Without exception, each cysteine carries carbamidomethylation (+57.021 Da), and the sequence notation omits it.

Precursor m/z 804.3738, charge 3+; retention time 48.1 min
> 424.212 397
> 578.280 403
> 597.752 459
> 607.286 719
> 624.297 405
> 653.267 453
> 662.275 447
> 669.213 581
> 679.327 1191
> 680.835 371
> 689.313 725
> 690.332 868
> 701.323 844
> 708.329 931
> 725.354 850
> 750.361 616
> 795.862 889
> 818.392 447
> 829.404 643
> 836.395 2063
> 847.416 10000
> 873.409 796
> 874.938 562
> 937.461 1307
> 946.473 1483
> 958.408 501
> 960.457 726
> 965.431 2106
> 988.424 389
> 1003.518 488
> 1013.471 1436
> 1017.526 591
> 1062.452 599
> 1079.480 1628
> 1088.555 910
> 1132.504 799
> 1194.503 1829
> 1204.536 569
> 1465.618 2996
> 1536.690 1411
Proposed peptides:
1. RFSSETQENDEAAVPATSSQEK	confident, 99%
Mods: none | Monoisotopic mass: 2410.0884 Da | Precursor error: +4.6 ppm | Matched intensity: 70% | Bond coverage: 13 of 21 | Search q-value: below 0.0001 | Source protein: Uncharacterized protein (BN1205_103960, B9QJP5) | Location: 252-273 | Stretches of unproven order: R1-E5, S18-K22
Interpreted peaks:
| m/z | ion |
|---|---|
| 424.21 | y8^2 |
| 578.28 | y5 |
| 597.75 | b10^2 |
| 607.29 | b5 |
| 653.27 | b11-18^2 |
| 662.28 | b11^2 |
| 679.33 | y6 |
| 690.33 | b6-18 |
| 708.33 | b6 |
| 750.36 | y7 |
| 818.39 | b7-18 |
| 829.40 | y8-18 |
| 836.40 | b7 |
| 847.42 | y8 |
| 946.47 | y9 |
| 965.43 | b8 |
| 1017.53 | y10 |
| 1062.45 | b9-17 |
| 1079.48 | b9 |
| 1088.56 | y11 |
| 1194.50 | b10 |
| 1465.62 | b13 |

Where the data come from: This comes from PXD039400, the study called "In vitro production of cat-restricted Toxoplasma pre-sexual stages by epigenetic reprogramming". The study covers Homo sapiens and Toxoplasma gondii RH. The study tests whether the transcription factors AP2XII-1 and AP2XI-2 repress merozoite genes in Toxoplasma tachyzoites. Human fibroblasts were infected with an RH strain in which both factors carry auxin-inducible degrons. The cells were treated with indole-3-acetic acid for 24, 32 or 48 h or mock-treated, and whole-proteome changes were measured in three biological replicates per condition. Experimental condition: strain: RH AP2XII-1 mAID / AP2XI-2 mAID; material: infected human foreskin fibroblast cells; genotype: AP2XII-1 and AP2XI-2 conditional double knockdown (auxin-inducible degron); treatment: indole-3-acetic acid (AP2 depletion); time: 48 h; medium: DMEM with 10% fetal bovine serum. Proteolysis was carried out with trypsin. Which instrument? Q Exactive HF.